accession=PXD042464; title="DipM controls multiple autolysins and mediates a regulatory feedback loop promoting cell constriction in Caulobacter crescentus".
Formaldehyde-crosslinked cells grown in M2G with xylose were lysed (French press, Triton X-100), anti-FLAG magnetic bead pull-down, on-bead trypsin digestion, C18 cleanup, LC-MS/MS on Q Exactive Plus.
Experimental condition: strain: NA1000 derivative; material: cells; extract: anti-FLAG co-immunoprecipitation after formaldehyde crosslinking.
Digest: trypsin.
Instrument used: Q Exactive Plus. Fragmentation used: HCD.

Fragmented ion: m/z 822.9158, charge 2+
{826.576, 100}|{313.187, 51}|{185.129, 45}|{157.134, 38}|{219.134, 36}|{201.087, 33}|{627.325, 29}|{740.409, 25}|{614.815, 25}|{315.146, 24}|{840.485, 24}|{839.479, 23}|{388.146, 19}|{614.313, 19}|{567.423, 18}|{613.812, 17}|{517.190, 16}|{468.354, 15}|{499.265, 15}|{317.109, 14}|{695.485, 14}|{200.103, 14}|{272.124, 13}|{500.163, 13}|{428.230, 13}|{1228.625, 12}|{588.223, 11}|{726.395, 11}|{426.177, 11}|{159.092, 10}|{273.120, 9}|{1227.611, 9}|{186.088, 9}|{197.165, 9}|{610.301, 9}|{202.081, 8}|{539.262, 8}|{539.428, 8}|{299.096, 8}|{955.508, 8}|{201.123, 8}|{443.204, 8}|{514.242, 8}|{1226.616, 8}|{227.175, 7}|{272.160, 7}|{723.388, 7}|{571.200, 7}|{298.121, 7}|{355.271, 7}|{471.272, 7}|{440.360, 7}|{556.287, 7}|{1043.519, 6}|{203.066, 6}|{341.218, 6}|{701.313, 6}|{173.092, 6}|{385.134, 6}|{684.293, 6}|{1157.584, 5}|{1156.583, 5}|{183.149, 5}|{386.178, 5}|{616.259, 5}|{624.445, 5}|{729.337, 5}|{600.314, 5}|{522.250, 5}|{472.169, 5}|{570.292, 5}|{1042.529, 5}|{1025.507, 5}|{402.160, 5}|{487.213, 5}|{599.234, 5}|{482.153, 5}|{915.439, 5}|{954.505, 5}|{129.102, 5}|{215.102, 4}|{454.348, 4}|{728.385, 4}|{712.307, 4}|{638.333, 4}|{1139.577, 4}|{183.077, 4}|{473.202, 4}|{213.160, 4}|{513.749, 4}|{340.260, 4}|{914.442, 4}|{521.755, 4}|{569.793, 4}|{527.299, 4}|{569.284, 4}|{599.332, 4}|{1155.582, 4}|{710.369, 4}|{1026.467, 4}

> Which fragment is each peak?
- y2 +LS, 219.134
- b2 +IA, 185.129
- b3 +Q, 313.187
- b4 +W, 499.265
- b5 +Q, 627.325
- b6 +L, 740.409
- b7 +V, 839.479
- b8 +D, 954.505
- b10 +SN, 1155.582
- b11 +A, 1226.616
- y2-18, 201.123
- y3-18, 272.160
- b5-17, 610.301
- b6-17, 723.388
- a2, 157.134
- a4, 471.272
- a5, 599.332
- internal AEA, 272.124
- internal SNA, 273.120
- internal DSN-18, 299.096
- internal DSN, 317.109
- internal QLV, 341.218
- internal DSNA, 388.146
- internal SNAE, 402.160
- internal WQL, 428.230
- internal QWQ, 443.204
- internal AQWQ, 514.242
- internal WQLV, 527.299
- internal QWQL, 556.287
- imm W, 159.092
- b7 M+1, 840.485
- b11 M+1, 1227.611
- b11 M+2, 1228.625

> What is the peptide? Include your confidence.
IAQWQLVDSNAEALS
Reliability: high, 99%
Other possibilities: -

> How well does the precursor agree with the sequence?
Referenced to the computed m/z of 822.9150, the error is +0.9 ppm.

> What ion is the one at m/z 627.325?
The peak at m/z 627.325 is the ion b5, which here means the first 5 residues (IAQWQ), charge 1+.